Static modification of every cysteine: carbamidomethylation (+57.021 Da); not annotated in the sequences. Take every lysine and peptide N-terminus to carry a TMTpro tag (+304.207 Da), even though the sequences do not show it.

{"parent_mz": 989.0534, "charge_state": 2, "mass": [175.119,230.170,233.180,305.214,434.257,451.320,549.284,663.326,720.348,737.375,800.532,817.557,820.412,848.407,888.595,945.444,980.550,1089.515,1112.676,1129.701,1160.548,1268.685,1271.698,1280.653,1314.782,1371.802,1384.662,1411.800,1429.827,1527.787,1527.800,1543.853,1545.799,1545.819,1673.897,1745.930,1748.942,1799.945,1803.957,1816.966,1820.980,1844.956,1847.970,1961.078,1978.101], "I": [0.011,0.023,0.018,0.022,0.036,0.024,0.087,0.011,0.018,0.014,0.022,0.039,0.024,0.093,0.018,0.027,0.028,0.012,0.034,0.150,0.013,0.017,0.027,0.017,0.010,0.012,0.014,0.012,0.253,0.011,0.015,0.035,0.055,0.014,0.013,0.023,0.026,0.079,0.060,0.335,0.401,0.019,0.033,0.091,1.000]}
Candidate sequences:
* EDGGGQPGSAPLRK	0.99
Mods: only the fixed ones
Chemical formula: C72[13C]14H143N21[15N]4O27
Precursor mass error: -0.7 ppm
Cleavages seen: 9 of 13
Organism: Python bivittatus
What each peak is: [(305.21, "intact tag"), (434.26, "b1"), (451.32, "y1"), (549.28, "b2"), (663.33, "b4"), (720.35, "b5"), (800.53, "y4-NH3"), (817.56, "y4"), (820.41, "a6"), (848.41, "b6"), (888.60, "y5"), (980.55, "precursor-NH3++"), (1089.52, "b9"), (1112.68, "y8-NH3"), (1129.70, "y8"), (1160.55, "b10"), (1314.78, "y10"), (1371.80, "y11"), (1411.80, "y12-NH3"), (1543.85, "y13")]

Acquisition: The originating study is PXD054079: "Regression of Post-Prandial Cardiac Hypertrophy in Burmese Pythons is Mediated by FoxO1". organism=Python bivittatus. The protease used was trypsin. For these measurements the instrument was Q Exactive HF-X. Processing: isotope clusters collapsed and converted to charge 1; other peaks left as measured.